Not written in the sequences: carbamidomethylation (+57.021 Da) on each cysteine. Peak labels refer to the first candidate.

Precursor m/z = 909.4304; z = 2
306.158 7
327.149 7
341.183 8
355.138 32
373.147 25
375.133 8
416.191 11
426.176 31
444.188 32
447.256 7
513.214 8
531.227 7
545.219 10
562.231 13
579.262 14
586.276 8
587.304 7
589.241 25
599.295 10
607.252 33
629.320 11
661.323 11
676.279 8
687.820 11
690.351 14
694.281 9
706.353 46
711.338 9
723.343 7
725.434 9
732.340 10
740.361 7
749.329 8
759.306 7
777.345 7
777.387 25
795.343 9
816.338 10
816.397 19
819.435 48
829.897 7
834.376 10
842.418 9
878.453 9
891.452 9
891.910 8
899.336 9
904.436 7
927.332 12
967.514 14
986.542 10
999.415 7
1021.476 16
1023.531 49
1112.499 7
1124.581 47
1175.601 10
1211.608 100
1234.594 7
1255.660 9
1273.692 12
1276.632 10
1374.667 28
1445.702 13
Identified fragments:
m/z 306.16: y2 +MR
m/z 706.35: y6
m/z 819.44: y7 +I
m/z 1023.53: y9 +GF
m/z 1124.58: y10 +T
m/z 1211.61: y11 +S
m/z 1374.67: y12 +Y
m/z 1445.70: y13 +A
m/z 816.40: y14++ +W
m/z 373.15: b3 +EGW
m/z 444.19: b4 +A
m/z 607.25: b5 +Y
m/z 694.28: b6 +S
m/z 999.42: b9 +TGF
m/z 1112.50: b10 +I
m/z 355.14: b3-H2O
m/z 426.18: b4-H2O
m/z 589.24: b5-H2O
m/z 676.28: b6-H2O
m/z 416.19: a4
Peptide call: EGWAYSTGFISEAIMR
Probability: 0.99
Next best: none close
Formula: C82H120N20O25S | Calculated monoisotopic mass: 1816.8454 Da | Backbone bonds with an ion: 9 of 15 | Neutral mass: 1816.846 Da

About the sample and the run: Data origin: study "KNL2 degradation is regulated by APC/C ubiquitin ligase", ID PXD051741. Source species: Arabidopsis thaliana. Sample details: extract: IgG bead affinity purification, in-gel tryptic digest. Digestion protease: trypsin. Instrument = maXis.